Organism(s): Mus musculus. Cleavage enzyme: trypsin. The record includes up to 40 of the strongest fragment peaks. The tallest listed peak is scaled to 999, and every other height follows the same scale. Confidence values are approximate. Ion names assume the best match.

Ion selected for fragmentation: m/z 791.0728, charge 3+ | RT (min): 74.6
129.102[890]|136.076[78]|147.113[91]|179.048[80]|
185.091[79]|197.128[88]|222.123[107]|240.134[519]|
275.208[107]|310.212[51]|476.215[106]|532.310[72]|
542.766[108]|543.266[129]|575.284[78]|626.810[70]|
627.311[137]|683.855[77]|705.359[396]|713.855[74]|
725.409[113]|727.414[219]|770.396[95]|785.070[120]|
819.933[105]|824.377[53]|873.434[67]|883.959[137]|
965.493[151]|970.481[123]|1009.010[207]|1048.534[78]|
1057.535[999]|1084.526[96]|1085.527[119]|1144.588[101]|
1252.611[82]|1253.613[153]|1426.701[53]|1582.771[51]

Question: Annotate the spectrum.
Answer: 1057.535: y17²⁺ | 129.102: y1-H2O | 240.134: b2-H2O | 705.359: y17³⁺ | 1009.010: y16²⁺ | 965.493: y15²⁺ | 883.959: y14²⁺ | 970.481: y8 | 785.070: p-H2O³⁺ | 275.208: y2 | 476.215: PSYQ internal | 819.933: y13²⁺ | 770.396: y12²⁺ | 147.113: y1 | 185.091: PS internal | 1048.534: y17-H2O²⁺ | 136.076: imm. Y | 575.284: PSYQV internal | 713.855: y11²⁺ | 532.310: y4 | 873.434: y7 | 1426.701: y11

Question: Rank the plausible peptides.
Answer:
- EKPSYQVINWRPPEDQEKK | 99%